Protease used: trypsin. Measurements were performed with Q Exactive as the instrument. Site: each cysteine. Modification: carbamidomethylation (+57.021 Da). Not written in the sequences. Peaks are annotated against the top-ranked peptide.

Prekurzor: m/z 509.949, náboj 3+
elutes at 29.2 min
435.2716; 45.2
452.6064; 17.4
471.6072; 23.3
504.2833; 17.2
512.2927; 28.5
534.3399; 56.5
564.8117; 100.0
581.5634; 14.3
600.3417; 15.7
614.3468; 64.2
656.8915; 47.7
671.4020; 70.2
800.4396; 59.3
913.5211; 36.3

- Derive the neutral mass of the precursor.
  1526.825 Da = 3 × (m/z − 1.00728).

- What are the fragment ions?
  435.2716 = y(3); 534.3399 = y(4); 671.4020 = y(5); 800.4396 = y(6); 913.5211 = y(7); 564.8117 = y(9)^2+; 614.3468 = y(10)^2+; 471.6072 = y(12)^3+; 512.2927 = y(8)-H2O^2+

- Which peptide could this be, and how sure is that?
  {"DGKVSQLEHVFIR": "99%"}